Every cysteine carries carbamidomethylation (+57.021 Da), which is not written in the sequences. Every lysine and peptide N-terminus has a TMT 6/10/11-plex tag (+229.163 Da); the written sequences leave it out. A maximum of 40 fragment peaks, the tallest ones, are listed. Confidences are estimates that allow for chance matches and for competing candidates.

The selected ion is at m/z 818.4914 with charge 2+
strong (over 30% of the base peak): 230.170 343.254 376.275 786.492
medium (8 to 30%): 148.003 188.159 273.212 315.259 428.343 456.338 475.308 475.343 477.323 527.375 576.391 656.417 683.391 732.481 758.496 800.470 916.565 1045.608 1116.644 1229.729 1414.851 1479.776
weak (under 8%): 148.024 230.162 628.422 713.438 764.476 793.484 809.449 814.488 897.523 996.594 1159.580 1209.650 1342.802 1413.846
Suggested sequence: LIAEGTM[+15.9949]VTVK - 99%
PTMs: oxidation on M7; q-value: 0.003; Stretches of unproven order: M7-V8
Assignments: {"a6": 786.492, "tag ion": 230.170, "y1": 376.275, "b1": 343.254, "b2": 456.338, "y9-64": 1116.644, "a1": 315.259, "y7-64": 916.565, "b4": 656.417, "y3": 576.391, "b3": 527.375, "y2": 475.343, "a2": 428.343, "y8-64": 1045.608, "y5-64": 758.496, "y10-64": 1229.729, "b7-64": 897.523, "b8-64": 996.594, "a4": 628.422, "b5": 713.438, "b6": 814.488}

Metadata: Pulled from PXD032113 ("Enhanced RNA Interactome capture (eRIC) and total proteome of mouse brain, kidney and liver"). Sample organism: Mus musculus. The digesting enzyme was trypsin. The peptides were measured on Orbitrap Fusion Lumos.